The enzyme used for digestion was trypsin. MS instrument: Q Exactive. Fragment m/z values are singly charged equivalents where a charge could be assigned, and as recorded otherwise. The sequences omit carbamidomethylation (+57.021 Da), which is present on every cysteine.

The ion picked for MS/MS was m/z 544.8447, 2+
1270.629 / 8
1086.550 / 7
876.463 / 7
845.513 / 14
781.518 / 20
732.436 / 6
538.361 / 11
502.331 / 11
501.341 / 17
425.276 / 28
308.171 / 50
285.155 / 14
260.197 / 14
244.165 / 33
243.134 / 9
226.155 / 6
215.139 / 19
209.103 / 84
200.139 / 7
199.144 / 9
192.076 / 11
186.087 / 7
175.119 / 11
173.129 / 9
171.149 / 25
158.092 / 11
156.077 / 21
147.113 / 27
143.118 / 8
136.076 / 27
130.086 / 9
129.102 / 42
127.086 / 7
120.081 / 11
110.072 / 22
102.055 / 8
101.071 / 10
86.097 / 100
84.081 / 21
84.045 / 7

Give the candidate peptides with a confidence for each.
AHVPTIIIPK
Confidence in the match: 0.99
Close rivals: none

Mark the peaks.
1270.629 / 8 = ?
1086.550 / 7 = ?
876.463 / 7 = ?
845.513 / 14 = ?
781.518 / 20 = y7
732.436 / 6 = b7
538.361 / 11 = int(PTIII)
502.331 / 11 = ?
501.341 / 17 = ?
425.276 / 28 = int(PTII)
308.171 / 50 = b3
285.155 / 14 = ?
260.197 / 14 = ?
244.165 / 33 = y2
243.134 / 9 = ?
226.155 / 6 = y2-H2O
215.139 / 19 = int(TI)
209.103 / 84 = b2
200.139 / 7 = ?
199.144 / 9 = ?
192.076 / 11 = ?
186.087 / 7 = ?
175.119 / 11 = ?
173.129 / 9 = ?
171.149 / 25 = ?
158.092 / 11 = ?
156.077 / 21 = ?
147.113 / 27 = y1
143.118 / 8 = ?
136.076 / 27 = ?
130.086 / 9 = y1-NH3
129.102 / 42 = y1-H2O
127.086 / 7 = ?
120.081 / 11 = ?
110.072 / 22 = imm. H
102.055 / 8 = ?
101.071 / 10 = ?
86.097 / 100 = imm. L/I
84.081 / 21 = imm. K-NH3
84.045 / 7 = ?

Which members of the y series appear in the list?
y1, y2 and y7.